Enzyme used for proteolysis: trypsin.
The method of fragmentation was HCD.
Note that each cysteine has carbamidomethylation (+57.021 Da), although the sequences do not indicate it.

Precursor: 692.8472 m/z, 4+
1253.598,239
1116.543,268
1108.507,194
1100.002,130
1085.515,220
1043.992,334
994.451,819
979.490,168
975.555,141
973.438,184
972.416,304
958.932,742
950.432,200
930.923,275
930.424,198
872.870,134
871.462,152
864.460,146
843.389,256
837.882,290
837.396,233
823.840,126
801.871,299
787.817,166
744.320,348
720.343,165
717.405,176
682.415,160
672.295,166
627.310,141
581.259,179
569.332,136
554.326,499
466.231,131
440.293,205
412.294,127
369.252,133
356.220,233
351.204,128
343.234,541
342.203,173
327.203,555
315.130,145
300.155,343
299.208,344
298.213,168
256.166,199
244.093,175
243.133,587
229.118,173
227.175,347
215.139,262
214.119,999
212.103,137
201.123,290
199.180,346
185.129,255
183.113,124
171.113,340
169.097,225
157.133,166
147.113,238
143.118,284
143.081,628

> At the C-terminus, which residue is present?
Lysine, K.

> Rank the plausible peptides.
AAALILEVAGGEAYADHHDFYPNPVK (confidence 99%)

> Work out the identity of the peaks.
* 143.081 = b2
* 143.118 = internal VA-28
* 147.113 = y1
* 157.133 = internal AL-28
* 171.113 = internal VA
* 185.129 = internal AL
* 199.180 = internal LI-28
* 201.123 = internal EV-28
* 212.103 = internal PN
* 214.119 = b3
* 215.139 = internal LE-28
* 227.175 = internal LI
* 229.118 = internal EV
* 243.133 = internal LE
* 244.093 = internal GGE
* 256.166 = internal AAL
* 298.213 = internal ALI
* 299.208 = a4
* 300.155 = internal EVA
* 315.130 = internal AGGE
* 327.203 = b4
* 342.203 = internal LEV
* 343.234 = y3
* 356.220 = internal ILE
* 369.252 = internal AALI
* 412.294 = a5
* 440.293 = b5
* 554.326 = y5
* 627.310 = y10^2+
* 682.415 = b7
* 720.343 = y12^2+
* 801.871 = y13^2+
* 837.396 = y14^2+
* 864.460 = y7
* 930.424 = y16^2+
* 930.923 = y16^2+ isotope
* 950.432 = y17-17^2+
* 958.932 = y17^2+
* 979.490 = y8
* 994.451 = y18^2+
* 1043.992 = y19^2+
* 1100.002 = y20-17^2+
* 1108.507 = y20^2+
* 1116.543 = y9
* 1253.598 = y10

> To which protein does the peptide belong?
Phenylalanine--tRNA ligase beta subunit (pheT, Q6MMJ1, Bdellovibrio bacteriovorus), residues 381 to 406.

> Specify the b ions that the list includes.
b2, b3, b4, b5 and b7.

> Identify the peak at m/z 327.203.
You are looking at b4 at m/z 327.203, which corresponds to the first 4 residues (AAAL), charge 1+.